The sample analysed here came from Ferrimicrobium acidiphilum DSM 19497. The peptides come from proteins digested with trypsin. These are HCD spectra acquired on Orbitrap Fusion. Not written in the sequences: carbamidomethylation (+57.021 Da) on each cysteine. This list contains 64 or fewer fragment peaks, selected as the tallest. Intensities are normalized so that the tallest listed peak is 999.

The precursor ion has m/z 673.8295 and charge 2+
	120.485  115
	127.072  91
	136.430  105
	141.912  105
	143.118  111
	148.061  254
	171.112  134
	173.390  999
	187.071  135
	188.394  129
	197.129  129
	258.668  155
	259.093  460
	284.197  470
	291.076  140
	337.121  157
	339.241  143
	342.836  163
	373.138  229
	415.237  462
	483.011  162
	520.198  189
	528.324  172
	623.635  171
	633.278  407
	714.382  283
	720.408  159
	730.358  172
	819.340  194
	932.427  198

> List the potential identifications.
AVLMIGEIGGEEE (prob. 99%)

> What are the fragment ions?
143.118: a2, 148.061: y1, 171.112: b2, 187.071: GE internal, 259.093: y2-H2O, 284.197: b3, 373.138: GGEE internal, 415.237: b4, 520.198: y5, 528.324: b5, 633.278: y6, 714.382: b7, 819.340: y8, 932.427: y9

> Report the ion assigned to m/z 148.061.
m/z 148.061 is identified as y1, representing the last residue (E), charge 1+.

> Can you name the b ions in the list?
b2, b3, b4, b5 and b7.